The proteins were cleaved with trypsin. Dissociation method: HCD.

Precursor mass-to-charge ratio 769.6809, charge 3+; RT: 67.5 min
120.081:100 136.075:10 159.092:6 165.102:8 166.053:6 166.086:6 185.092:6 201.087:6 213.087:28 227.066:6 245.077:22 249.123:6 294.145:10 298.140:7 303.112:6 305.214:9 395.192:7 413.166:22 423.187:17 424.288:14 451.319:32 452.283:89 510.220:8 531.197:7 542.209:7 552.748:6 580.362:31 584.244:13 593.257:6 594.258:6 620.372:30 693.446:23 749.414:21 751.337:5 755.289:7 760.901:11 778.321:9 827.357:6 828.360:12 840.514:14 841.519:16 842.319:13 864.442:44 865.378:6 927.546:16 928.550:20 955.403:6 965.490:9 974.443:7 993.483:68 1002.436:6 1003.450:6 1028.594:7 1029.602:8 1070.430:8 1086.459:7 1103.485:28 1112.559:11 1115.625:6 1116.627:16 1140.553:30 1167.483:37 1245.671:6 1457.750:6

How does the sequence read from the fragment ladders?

The precursor appears at m/z 769.6809 with charge 3+; its neutral mass is 2306.021 Da.

Reading from the C-terminal end, the y series starts at water plus a proton (19.018):
y1 166.053: +147.035 = M(+15.99)
y2 303.112: +137.059 = H
y4 531.197: +228.085 = tentatively M + P, or N + N, order unknown
y6 755.289: +224.092 = tentatively H + S, order unknown
y7 842.319: +87.030 = S
y8 955.403: +113.084 = L/I
y9 1070.430: +115.027 = D
y10 1167.483: +97.053 = P
From the last y ion up to MH+: 1139.55 = a gap, not read here

b ions, from the N-terminus, starting at a proton (1.007):
b1 452.283: +451.276 = F with the terminal +304.21
b3 620.372: +168.089 = tentatively A + P, order unknown
b4 749.414: +129.042 = E
b5 864.442: +115.028 = D
b6 993.483: +129.041 = E
b7 1140.553: +147.070 = F

Sequence with mass gaps: [+304.2071]-F{168.089}EDEFPDLS{224.092}{228.085}HM[+15.9949]. Any L could be I.

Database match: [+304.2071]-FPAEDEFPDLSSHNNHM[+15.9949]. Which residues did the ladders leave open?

Gap 168.089 -> PA (168.090)
Gap 224.092 -> SH (224.091)
Gap 228.085 -> NN (228.086)
The peptide's calculated mass is 2306.023 Da.

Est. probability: 98%
Peak annotations: {"Imm-F": 120.081, "b1": 452.283, "b6": 993.483, "b5": 864.442, "y10": 1167.483, "b7": 1140.553, "b3": 620.372, "int(PD)": 213.087, "y10-CH4SO": 1103.485, "int(ED)": 245.077, "int(PAED)": 413.166, "b4": 749.414, "a1": 424.288, "y7": 842.319, "y10++": 584.244, "a7": 1112.559, "whole tag": 305.214, "a6": 965.490, "y7-CH4SO": 778.321, "y9": 1070.430, "y6": 755.289, "int(PAE)": 298.140, "y4": 531.197, "int(PAEDE)": 542.209, "y1": 166.053, "int(AE)": 201.087, "int(PD-CO)": 185.092, "int(ED-H2O)": 227.066, "y2": 303.112, "y8": 955.403}